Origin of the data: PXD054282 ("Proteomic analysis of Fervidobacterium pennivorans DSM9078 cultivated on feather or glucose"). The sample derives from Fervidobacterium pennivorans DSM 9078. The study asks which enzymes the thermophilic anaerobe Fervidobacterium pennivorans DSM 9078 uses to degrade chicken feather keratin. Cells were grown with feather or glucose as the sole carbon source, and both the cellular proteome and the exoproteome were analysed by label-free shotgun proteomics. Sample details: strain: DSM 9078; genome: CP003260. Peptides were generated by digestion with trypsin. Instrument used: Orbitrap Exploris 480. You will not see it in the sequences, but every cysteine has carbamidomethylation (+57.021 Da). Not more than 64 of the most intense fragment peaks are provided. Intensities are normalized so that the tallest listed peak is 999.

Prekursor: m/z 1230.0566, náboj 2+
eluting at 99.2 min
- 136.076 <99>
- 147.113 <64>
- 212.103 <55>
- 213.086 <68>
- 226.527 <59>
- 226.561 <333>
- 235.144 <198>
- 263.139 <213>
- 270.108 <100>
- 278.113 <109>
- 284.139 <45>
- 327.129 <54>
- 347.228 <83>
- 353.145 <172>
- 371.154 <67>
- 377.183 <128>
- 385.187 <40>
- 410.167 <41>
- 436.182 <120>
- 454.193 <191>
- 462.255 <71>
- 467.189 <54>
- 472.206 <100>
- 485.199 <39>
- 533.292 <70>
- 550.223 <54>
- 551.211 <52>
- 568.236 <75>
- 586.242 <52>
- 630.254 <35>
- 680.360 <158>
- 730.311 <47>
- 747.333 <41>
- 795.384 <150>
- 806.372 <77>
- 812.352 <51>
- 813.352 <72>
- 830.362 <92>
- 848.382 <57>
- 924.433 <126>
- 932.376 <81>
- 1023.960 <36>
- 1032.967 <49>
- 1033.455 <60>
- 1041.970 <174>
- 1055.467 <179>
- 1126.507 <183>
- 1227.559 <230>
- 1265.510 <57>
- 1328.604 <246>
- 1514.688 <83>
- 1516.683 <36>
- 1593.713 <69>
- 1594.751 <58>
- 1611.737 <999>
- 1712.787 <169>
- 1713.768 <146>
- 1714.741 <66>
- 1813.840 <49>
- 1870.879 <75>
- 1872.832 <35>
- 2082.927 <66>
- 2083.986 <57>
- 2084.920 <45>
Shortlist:
* VYNPDGTTPWTTAMEDFADSLK	0.99
Chemical formula: C109H159N25O38S
Calculated mass: 2458.0999 Da
Precursor mass error: -0.5 ppm
Explained intensity: 70%
Organism: Fervidobacterium pennivorans
Measured neutral mass: 2458.099 Da
Matched peaks: imm. Y (136.076), y1+ (147.113), int. NP (212.103), int. PD (213.086), a2+ (235.144), b2+ (263.139), int. PDG (270.108), int. YN (278.113), int. PW (284.139), int. NPD (327.129), y3+ (347.228), int. PDGT (371.154), b3+ (377.183), int. TPW (385.187), y4+ (462.255), int. PDGTT (472.206), y5+ (533.292), y6+ (680.360), b7-NH3+ (730.311), b7+ (747.333), y7+ (795.384), y14++ (806.372), b8-H2O+ (830.362), b8+ (848.382), y8+ (924.433), y19-H2O++ (1032.967), y19-NH3++ (1033.455), y19++ (1041.970), y9+ (1055.467), y10+ (1126.507), y11+ (1227.559), y12+ (1328.604), y13+ (1514.688), y14-H2O+ (1593.713), y14+ (1611.737), y15+ (1712.787), y16+ (1813.840), y19+ (2082.927)